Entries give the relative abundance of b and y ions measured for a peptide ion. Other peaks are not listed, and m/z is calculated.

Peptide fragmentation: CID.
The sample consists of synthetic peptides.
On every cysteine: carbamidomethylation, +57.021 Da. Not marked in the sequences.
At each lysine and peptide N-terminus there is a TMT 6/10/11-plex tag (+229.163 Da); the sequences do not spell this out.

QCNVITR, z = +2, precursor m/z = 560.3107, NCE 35
mz[175.119] = 23 (y1); mz[276.167] = 7 (y2); mz[301.685] = 1 (y5 2+); mz[358.229] = 30 (b1); mz[389.251] = 8 (y3); mz[488.319] = 12 (y4); mz[518.259] = 14 (b2); mz[602.362] = 15 (y5); mz[632.302] = 40 (b3); mz[731.371] = 100 (b4);
mz[762.393] = 46 (y6); mz[844.455] = 85 (b5); mz[945.503] = 56 (b6)

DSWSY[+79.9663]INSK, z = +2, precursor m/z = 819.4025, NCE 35
mz[345.197] = 100 (b1); mz[345.721] = 10 (y4 2+); mz[376.276] = 27 (y1); mz[432.229] = 45 (b2); mz[463.308] = 39 (y2); mz[577.351] = 58 (y3); mz[618.308] = 50 (b3); mz[690.435] = 41 (y4); mz[705.341] = 31 (b4); mz[933.464] = 23 (y5);
mz[948.370] = 16 (b5); mz[1020.496] = 74 (y6); mz[1061.454] = 35 (b6); mz[1175.497] = 32 (b7); mz[1206.576] = 46 (y7); mz[1262.529] = 10 (b8); mz[1293.608] = 92 (y8)

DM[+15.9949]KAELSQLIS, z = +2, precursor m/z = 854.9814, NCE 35
mz[345.197] = 7 (b1); mz[525.289] = 5 (b5 2+); mz[581.831] = 4 (b6 2+); mz[625.347] = 3 (b7 2+); mz[689.376] = 33 (b8 2+); mz[745.918] = 100 (b9 2+); mz[789.435] = 3 (y7); mz[802.460] = 57 (b10 2+); mz[920.528] = 1 (b4); mz[1049.570] = 2 (b5);
mz[1162.654] = 2 (b6); mz[1249.686] = 1 (b7); mz[1364.766] = 5 (y10)

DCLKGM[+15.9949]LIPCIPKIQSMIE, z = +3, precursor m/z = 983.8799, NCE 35
mz[345.197] = 10 (b1); mz[488.289] = 3 (b4 2+); mz[516.799] = 6 (b5 2+); mz[590.317] = 16 (b6 2+); mz[646.859] = 45 (b7 2+); mz[703.401] = 100 (b8 2+); mz[772.923] = 16 (y11 2+); mz[829.465] = 13 (y12 2+); mz[831.943] = 16 (b10 2+); mz[886.007] = 3 (y13 2+);
mz[888.485] = 19 (b11 2+); mz[959.524] = 19 (y14 2+); mz[975.570] = 3 (b4); mz[1115.640] = 6 (b13 2+); mz[1166.664] = 6 (y16 2+); mz[1172.182] = 6 (b14 2+); mz[1174.670] = 35 (y8); mz[1287.754] = 6 (y9); mz[1292.711] = 3 (b7); mz[1303.221] = 10 (y18 2+);
mz[1405.795] = 16 (b8); mz[1544.838] = 55 (y11)

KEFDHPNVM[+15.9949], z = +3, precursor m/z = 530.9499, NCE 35
mz[166.053] = 2 (y1); mz[265.122] = 6 (y2); mz[358.739] = 2 (b2 2+); mz[432.273] = 1 (b3 2+); mz[476.217] = 82 (y4); mz[489.787] = 34 (b4 2+); mz[558.316] = 100 (b5 2+); mz[606.843] = 1 (b6 2+); mz[613.276] = 1 (y5); mz[663.864] = 24 (b7 2+);
mz[713.398] = 9 (b8 2+); mz[978.566] = 2 (b4)

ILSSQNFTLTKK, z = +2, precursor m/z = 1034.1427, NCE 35
mz[343.254] = 48 (b1); mz[376.276] = 57 (y1); mz[456.338] = 49 (b2); mz[543.370] = 39 (b3); mz[598.394] = 2 (y6 2+); mz[630.402] = 22 (b4); mz[655.416] = 8 (y7 2+); mz[719.445] = 8 (y8 2+); mz[733.534] = 60 (y2); mz[758.461] = 35 (b5);
mz[762.961] = 23 (y9 2+); mz[806.477] = 22 (y10 2+); mz[834.581] = 100 (y3); mz[846.508] = 52 (b11 2+); mz[863.019] = 64 (y11 2+); mz[872.504] = 54 (b6); mz[947.665] = 96 (y4); mz[1019.572] = 38 (b7); mz[1048.713] = 61 (y5); mz[1120.620] = 40 (b8);
mz[1195.781] = 40 (y6); mz[1233.704] = 29 (b9); mz[1309.824] = 60 (y7); mz[1334.752] = 27 (b10); mz[1437.883] = 28 (y8); mz[1524.915] = 43 (y9); mz[1611.947] = 73 (y10); mz[1692.010] = 19 (b11); mz[1725.031] = 59 (y11)

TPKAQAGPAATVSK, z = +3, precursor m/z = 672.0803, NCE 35
mz[331.218] = 16 (b1); mz[332.216] = 2 (y4 2+); mz[376.276] = 11 (y1); mz[393.268] = 5 (b3 2+); mz[428.271] = 6 (b2); mz[451.779] = 3 (y7 2+); mz[463.308] = 48 (y2); mz[480.290] = 1 (y8 2+); mz[492.816] = 51 (b5 2+); mz[528.334] = 44 (b6 2+);
mz[556.845] = 41 (b7 2+); mz[562.376] = 28 (y3); mz[605.371] = 12 (b8 2+); mz[640.890] = 41 (b9 2+); mz[663.424] = 22 (y4); mz[676.409] = 25 (b10 2+); mz[726.932] = 23 (b11 2+); mz[734.461] = 24 (y5); mz[776.467] = 20 (b12 2+); mz[785.529] = 2 (b3);
mz[793.985] = 2 (y12 2+); mz[805.498] = 8 (y6); mz[819.983] = 7 (b13 2+); mz[842.512] = 100 (y13 2+); mz[856.566] = 3 (b4); mz[902.551] = 26 (y7); mz[959.572] = 22 (y8); mz[984.624] = 5 (b5); mz[1030.609] = 11 (y9); mz[1055.661] = 6 (b6);
mz[1112.683] = 7 (b7); mz[1158.668] = 2 (y10); mz[1229.705] = 2 (y11)

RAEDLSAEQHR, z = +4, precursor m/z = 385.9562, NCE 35
mz[156.593] = 4 (y2 2+); mz[175.119] = 15 (y1); mz[220.622] = 11 (y3 2+); mz[285.143] = 2 (y4 2+); mz[293.679] = 9 (b3 2+); mz[312.178] = 30 (y2); mz[319.158] = 2 (y8 3+); mz[320.662] = 6 (y5 2+); mz[351.193] = 30 (b4 2+); mz[362.172] = 4 (y9 3+);
mz[364.178] = 9 (y6 2+); mz[407.735] = 19 (b5 2+); mz[420.720] = 7 (y7 2+); mz[440.236] = 30 (y3); mz[451.251] = 54 (b6 2+); mz[456.235] = 7 (b10 3+); mz[457.308] = 4 (b2); mz[478.233] = 15 (y8 2+); mz[486.769] = 100 (b7 2+); mz[542.755] = 2 (y9 2+);
mz[551.291] = 98 (b8 2+); mz[569.279] = 9 (y4); mz[615.320] = 13 (b9 2+)

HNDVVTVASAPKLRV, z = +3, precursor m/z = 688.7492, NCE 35
mz[241.140] = 3 (b2 2+); mz[298.653] = 34 (b3 2+); mz[348.187] = 23 (b4 2+); mz[367.229] = 14 (b1); mz[387.271] = 3 (y3); mz[397.722] = 6 (b5 2+); mz[421.295] = 11 (y5 2+); mz[448.245] = 23 (b6 2+); mz[456.813] = 9 (y6 2+); mz[481.272] = 9 (b2);
mz[497.780] = 9 (b7 2+); mz[500.329] = 11 (y7 2+); mz[533.298] = 14 (b8 2+); mz[535.848] = 14 (y8 2+); mz[576.814] = 6 (b9 2+); mz[585.382] = 17 (y9 2+); mz[596.299] = 86 (b3); mz[612.333] = 9 (b10 2+); mz[635.906] = 20 (y10 2+); mz[695.367] = 23 (b4);
mz[734.974] = 100 (y12 2+); mz[744.529] = 6 (y4); mz[792.488] = 14 (y13 2+); mz[794.436] = 23 (b5); mz[839.488] = 6 (b12 2+); mz[841.582] = 71 (y5); mz[849.509] = 37 (y14 2+); mz[895.484] = 23 (b6); mz[912.619] = 17 (y6); mz[994.552] = 6 (b7);
mz[999.651] = 37 (y7); mz[1065.589] = 6 (b8); mz[1070.688] = 37 (y8); mz[1152.621] = 6 (b9); mz[1169.757] = 9 (y9); mz[1223.658] = 3 (b10); mz[1270.804] = 14 (y10); mz[1369.873] = 6 (y11)

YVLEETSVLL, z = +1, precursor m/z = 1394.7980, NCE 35
mz[492.302] = 4 (b2); mz[605.386] = 6 (b3); mz[734.429] = 11 (b4); mz[863.471] = 18 (b5); mz[964.519] = 22 (b6); mz[1051.551] = 28 (b7); mz[1150.619] = 47 (b8); mz[1263.703] = 100 (b9)

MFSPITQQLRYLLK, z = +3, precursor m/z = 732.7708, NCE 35
mz[361.211] = 23 (b1); mz[376.276] = 57 (y1); mz[461.308] = 6 (y5 2+); mz[489.360] = 46 (y2); mz[508.279] = 23 (b2); mz[595.311] = 31 (b3); mz[602.444] = 34 (y3); mz[645.908] = 6 (y8 2+); mz[696.432] = 6 (y9 2+); mz[716.403] = 43 (b10 2+);
mz[752.974] = 6 (y10 2+); mz[765.507] = 40 (y4); mz[797.934] = 14 (b11 2+); mz[801.501] = 51 (y11 2+); mz[805.448] = 40 (b5); mz[845.017] = 54 (y12 2+); mz[854.476] = 20 (b12 2+); mz[906.496] = 20 (b6); mz[911.018] = 14 (b13 2+); mz[918.551] = 100 (y13 2+);
mz[921.608] = 6 (y5); mz[1034.692] = 14 (y6); mz[1162.751] = 11 (y7); mz[1290.810] = 6 (y8)

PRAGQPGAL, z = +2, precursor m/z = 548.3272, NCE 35
mz[203.139] = 3 (y2); mz[260.160] = 1 (y3); mz[306.195] = 2 (b4 2+); mz[357.213] = 37 (y4); mz[370.224] = 26 (b5 2+); mz[418.751] = 12 (b6 2+); mz[447.261] = 41 (b7 2+); mz[482.780] = 100 (b8 2+); mz[483.324] = 53 (b2); mz[485.272] = 2 (y5);
mz[542.293] = 6 (y6); mz[611.383] = 5 (b4); mz[739.441] = 64 (b5); mz[769.432] = 1 (y8); mz[836.494] = 1 (b6); mz[893.515] = 8 (b7); mz[964.553] = 5 (b8)

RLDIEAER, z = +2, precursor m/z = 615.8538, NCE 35
mz[175.119] = 14 (y1); mz[252.624] = 1 (y4 2+); mz[304.162] = 4 (y2); mz[375.199] = 90 (y3); mz[386.271] = 36 (b1); mz[428.758] = 11 (b5 2+); mz[464.277] = 10 (b6 2+); mz[499.355] = 15 (b2); mz[504.241] = 9 (y4); mz[528.798] = 38 (b7 2+);
mz[727.466] = 11 (b4); mz[732.352] = 16 (y6); mz[845.436] = 35 (y7); mz[856.509] = 77 (b5); mz[927.546] = 11 (b6); mz[1056.589] = 100 (b7)

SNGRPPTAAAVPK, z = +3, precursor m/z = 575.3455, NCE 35
mz[237.168] = 5 (y2 2+); mz[286.702] = 1 (y3 2+); mz[317.202] = 5 (b1); mz[322.688] = 9 (b4 2+); mz[371.214] = 1 (b5 2+); mz[376.276] = 18 (y1); mz[419.740] = 1 (b6 2+); mz[431.245] = 3 (b2); mz[470.264] = 6 (b7 2+); mz[473.328] = 100 (y2);
mz[488.267] = 28 (b3); mz[492.308] = 3 (y8 2+); mz[505.783] = 11 (b8 2+); mz[540.834] = 37 (y9 2+); mz[576.820] = 7 (b10 2+); mz[618.885] = 3 (y10 2+); mz[626.354] = 52 (b11 2+); mz[643.434] = 8 (y4); mz[644.368] = 12 (b4); mz[647.396] = 7 (y11 2+);
mz[674.880] = 4 (b12 2+); mz[704.417] = 10 (y12 2+); mz[714.471] = 16 (y5); mz[741.421] = 1 (b5); mz[785.508] = 68 (y6); mz[983.609] = 1 (y8); mz[1080.661] = 5 (y9); mz[1081.595] = 3 (b9); mz[1152.632] = 4 (b10); mz[1251.701] = 14 (b11)